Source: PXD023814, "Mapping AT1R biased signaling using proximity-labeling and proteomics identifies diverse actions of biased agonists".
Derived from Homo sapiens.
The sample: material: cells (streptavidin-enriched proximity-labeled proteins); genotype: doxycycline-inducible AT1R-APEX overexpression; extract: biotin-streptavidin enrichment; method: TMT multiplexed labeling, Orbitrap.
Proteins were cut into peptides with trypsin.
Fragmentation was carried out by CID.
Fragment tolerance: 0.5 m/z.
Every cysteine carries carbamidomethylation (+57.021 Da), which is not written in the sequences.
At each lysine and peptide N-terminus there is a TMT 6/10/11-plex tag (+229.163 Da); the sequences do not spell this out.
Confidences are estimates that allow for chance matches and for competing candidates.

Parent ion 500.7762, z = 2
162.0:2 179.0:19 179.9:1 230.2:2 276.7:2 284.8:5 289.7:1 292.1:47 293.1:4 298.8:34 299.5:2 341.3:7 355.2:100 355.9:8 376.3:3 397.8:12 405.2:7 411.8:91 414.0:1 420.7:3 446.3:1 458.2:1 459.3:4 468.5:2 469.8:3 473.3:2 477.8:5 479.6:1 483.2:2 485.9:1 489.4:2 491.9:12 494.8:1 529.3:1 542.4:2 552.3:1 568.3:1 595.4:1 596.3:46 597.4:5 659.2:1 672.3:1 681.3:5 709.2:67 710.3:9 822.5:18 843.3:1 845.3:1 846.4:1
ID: AGTHILC
Assignment confidence: 95%
PTMs: only the fixed ones; Chemical formula: C40[13C]4H74N11[15N]O12S; Calculated mass: 999.5374 Da; Precursor mass error: +0.4 ppm; Explained intensity: 70%; Cleavages seen: 4 of 6; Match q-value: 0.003; Protein match: Pyruvate carboxylase, mitochondrial (PC, P11498); Position in protein: 733-739; Measured neutral mass: 999.538 Da; Order taken from the database: A1-T3
Ion assignments: 162.0 y1-NH3 | 179.0 y1 | 292.1 y2 | 298.8 b4++ | 355.2 b5++ | 405.2 y3 | 411.8 b6++ | 459.3 b3 | 491.9 prec-H2O++ | 596.3 b4 | 597.4 b4 M+1 | 822.5 b6